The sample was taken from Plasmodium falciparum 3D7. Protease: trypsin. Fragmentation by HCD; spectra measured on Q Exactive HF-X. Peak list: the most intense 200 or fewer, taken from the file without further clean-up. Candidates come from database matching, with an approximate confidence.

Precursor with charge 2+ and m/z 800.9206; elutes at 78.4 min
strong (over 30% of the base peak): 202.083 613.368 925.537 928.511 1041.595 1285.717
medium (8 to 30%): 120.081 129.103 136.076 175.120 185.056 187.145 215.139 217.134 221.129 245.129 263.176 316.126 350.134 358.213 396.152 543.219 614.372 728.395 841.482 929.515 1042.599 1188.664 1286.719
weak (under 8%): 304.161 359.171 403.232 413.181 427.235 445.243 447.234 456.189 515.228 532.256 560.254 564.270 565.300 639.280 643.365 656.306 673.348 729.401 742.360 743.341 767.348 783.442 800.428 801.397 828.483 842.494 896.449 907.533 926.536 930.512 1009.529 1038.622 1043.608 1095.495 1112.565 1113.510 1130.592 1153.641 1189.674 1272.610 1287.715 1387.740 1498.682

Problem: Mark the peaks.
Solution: 175.120 -> y1+, 304.161 -> y2+, 403.232 -> y3+, 613.368 -> y5+, 728.395 -> y6+, 841.482 -> y7+, 928.511 -> y8+, 1041.595 -> y9+, 1188.664 -> y10+, 1285.717 -> y11+, 643.365 -> y11++, 202.083 -> b2+, 316.126 -> b3+, 413.181 -> b4+, 560.254 -> b5+, 185.056 -> b2-NH3+, 396.152 -> b4-NH3+, 543.219 -> b5-NH3+, 656.306 -> b6-NH3+, 742.360 -> b7-H2O+, 743.341 -> b7-NH3+, 532.256 -> a5+, 217.134 -> internal-PF-CO, 245.129 -> internal-PF, 358.213 -> internal-PFL, 359.171 -> internal-NPF, 445.243 -> internal-PFLS, 120.081 -> F immonium, 614.372 -> y5+ iso1, 729.401 -> y6+ iso1, 929.515 -> y8+ iso1, 930.512 -> y8+ iso2, 1042.599 -> y9+ iso1, 1043.608 -> y9+ iso2, 1189.674 -> y10+ iso1, 1286.719 -> y11+ iso1, 1287.715 -> y11+ iso2

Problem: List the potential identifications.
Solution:
* SNNPFLSIDPIVER (confidence 0.99)